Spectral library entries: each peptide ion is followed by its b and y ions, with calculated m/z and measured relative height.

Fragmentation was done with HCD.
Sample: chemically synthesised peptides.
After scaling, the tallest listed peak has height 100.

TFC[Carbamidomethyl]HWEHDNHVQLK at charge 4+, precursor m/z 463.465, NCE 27
147.113 / 14 y1
244.166 / 2 y4++
249.123 / 10 b2
260.197 / 10 y2
312.695 / 5 y5++
369.716 / 17 y6++
388.255 / 7 y3
427.230 / 5 y7++
435.883 / 2 y10+++
481.569 / 19 y11+++
487.324 / 12 y4
495.759 / 16 y8++
531.221 / 4 b12+++
534.913 / 100 y12+++
557.214 / 5 b8++
560.281 / 5 y9++
583.935 / 59 y13+++
624.383 / 5 y5
653.320 / 19 y10++
682.765 / 9 b10++
721.850 / 20 y11++
732.292 / 5 b5
732.299 / 5 b11++
738.426 / 2 y6
801.865 / 2 y12++
853.453 / 4 y7

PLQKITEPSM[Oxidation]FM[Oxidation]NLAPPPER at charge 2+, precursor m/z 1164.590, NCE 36
175.119 / 14 y1
211.144 / 24 b2
339.203 / 60 b3
401.214 / 9 y3
467.298 / 37 b4
498.267 / 16 y4
580.382 / 25 b5
595.320 / 100 y5
666.357 / 22 y6
681.429 / 12 b6
810.472 / 15 b7
893.484 / 10 y8
1518.708 / 4 y13

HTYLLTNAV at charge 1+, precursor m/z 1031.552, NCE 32
239.114 / 85 b2
402.177 / 46 b3
515.261 / 100 b4
628.345 / 42 b5
843.436 / 29 b7
914.473 / 43 b8

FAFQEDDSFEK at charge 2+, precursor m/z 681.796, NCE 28
147.113 / 10 y1
219.113 / 92 b2
366.181 / 17 b3
423.224 / 7 y3
494.240 / 7 b4
499.209 / 14 y8++
510.256 / 20 y4
572.743 / 65 y9++
608.262 / 2 y10++
623.282 / 4 b5
625.283 / 14 y5
738.309 / 1 b6
740.310 / 36 y6
853.336 / 1 b7
869.352 / 100 y7
940.368 / 1 b8
997.411 / 50 y8
1087.437 / 1 b9
1144.479 / 64 y9
1215.516 / 18 y10

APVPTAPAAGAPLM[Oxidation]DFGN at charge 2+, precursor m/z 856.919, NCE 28
133.061 / 13 y1
169.097 / 10 b2
268.166 / 9 b3
337.151 / 7 y3
466.266 / 8 b5
537.303 / 27 b6
705.393 / 14 b8
776.430 / 10 b9
809.350 / 51 y7
833.452 / 7 b10
904.489 / 100 b11
1114.625 / 19 b13
1176.535 / 12 y12
1261.661 / 10 b14
1376.688 / 8 b15

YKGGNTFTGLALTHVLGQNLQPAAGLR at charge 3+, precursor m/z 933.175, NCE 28
136.074 / 21 imm Y
175.119 / 20 y1
292.166 / 58 b2
345.224 / 16 y3
349.187 / 6 b3
416.262 / 10 y4
520.251 / 12 b5
584.352 / 100 y6
621.299 / 5 b6
712.410 / 30 y7
731.378 / 56 b14++
737.418 / 24 y14++
780.912 / 62 b15++
787.942 / 8 y15++
825.494 / 19 y8
837.454 / 26 b16++
844.484 / 8 y16++
865.965 / 13 b17++
869.415 / 15 b8
880.002 / 10 y17++
929.994 / 12 b18++
939.537 / 33 y9
965.055 / 12 y19++
987.016 / 8 b19++
1015.579 / 11 y20++
1039.521 / 9 b10
1043.558 / 13 b20++
1067.596 / 24 y10
1089.113 / 11 y21++
1107.587 / 17 b21++
1110.558 / 13 b11
1124.617 / 78 y11
1196.658 / 8 y23++
1223.642 / 9 b12
1237.701 / 84 y12
1253.680 / 31 y25++
1324.690 / 18 b13
1336.770 / 23 y13
1473.828 / 9 y14

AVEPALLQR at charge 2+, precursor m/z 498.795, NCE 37
171.113 / 43 b2
175.119 / 16 y1
265.176 / 1 y4++
300.155 / 2 b3
303.178 / 13 y2
349.221 / 14 y6++
416.262 / 28 y3
529.346 / 24 y4
600.383 / 32 y5
697.436 / 100 y6
826.478 / 22 y7

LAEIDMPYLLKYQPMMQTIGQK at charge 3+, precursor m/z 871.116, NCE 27
147.113 / 6 y1
185.128 / 37 b2
314.171 / 55 b3
332.193 / 5 y3
427.255 / 6 b4
517.262 / 14 y9++
542.282 / 10 b5
673.323 / 11 b6
726.871 / 7 y12++
783.413 / 13 y13++
805.424 / 14 y7
839.955 / 7 y14++
921.486 / 7 y15++
936.464 / 7 y8
970.013 / 100 y16++
1033.512 / 60 b17++
1033.517 / 60 y9
1035.533 / 34 y17++
1046.523 / 5 b9
1093.046 / 80 y18++
1140.578 / 4 b19++
1149.588 / 39 y19++
1159.607 / 5 b10
1161.575 / 6 y10
1214.110 / 43 y20++
1249.628 / 17 y21++
1324.639 / 18 y11
1450.765 / 4 b12
1452.734 / 8 y12